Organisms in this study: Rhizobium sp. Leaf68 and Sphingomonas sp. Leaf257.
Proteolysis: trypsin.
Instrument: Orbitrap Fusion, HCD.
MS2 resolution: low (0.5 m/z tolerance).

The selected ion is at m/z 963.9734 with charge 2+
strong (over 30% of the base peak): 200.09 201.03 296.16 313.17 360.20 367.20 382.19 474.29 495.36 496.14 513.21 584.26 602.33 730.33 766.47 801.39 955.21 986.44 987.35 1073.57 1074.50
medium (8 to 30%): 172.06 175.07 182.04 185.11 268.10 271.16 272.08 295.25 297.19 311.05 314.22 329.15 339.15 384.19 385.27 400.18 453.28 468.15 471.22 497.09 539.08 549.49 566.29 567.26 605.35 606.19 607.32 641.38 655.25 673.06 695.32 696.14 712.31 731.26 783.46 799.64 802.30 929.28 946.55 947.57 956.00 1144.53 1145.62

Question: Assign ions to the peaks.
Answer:
* 175.07 = y1 +R
* 360.20 = y3 +GQ
* 474.29 = y4 +N
* 602.33 = y5 +Q
* 730.33 = y6 +Q
* 801.39 = y7 +A
* 986.44 = y9 +GQ
* 1073.57 = y10 +S
* 1144.53 = y11 +A
* 200.09 = b2 +QA
* 313.17 = b3 +L
* 384.19 = b4 +A
* 513.21 = b5 +E
* 584.26 = b6 +A
* 712.31 = b7 +Q
* 783.46 = b8 +A
* 182.04 = b2-H2O
* 295.25 = b3-H2O
* 296.16 = b3-NH3
* 367.20 = b4-NH3
* 496.14 = b5-NH3
* 566.29 = b6-H2O
* 567.26 = b6-NH3
* 695.32 = b7-NH3
* 172.06 = a2
* 955.21 = precursor-H2O++
* 497.09 = b5-NH3 iso1
* 802.30 = y7 iso1
* 987.35 = y9 iso1
* 1074.50 = y10 iso1
* 1145.62 = y11 iso1

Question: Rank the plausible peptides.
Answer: QALAEAQAASGQAQQNGQR (confidence 0.99)

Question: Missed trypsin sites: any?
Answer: Zero missed sites.

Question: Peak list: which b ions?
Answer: b2, b3, b4, b5, b6, b7 and b8.

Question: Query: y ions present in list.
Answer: y1, y3, y4, y5, y6, y7, y9, y10 and y11.

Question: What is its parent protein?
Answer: Lipoprotein (N4G62_18015, A0ABU5LVH3, Sphingomonas sanguinis), residues 57 to 75.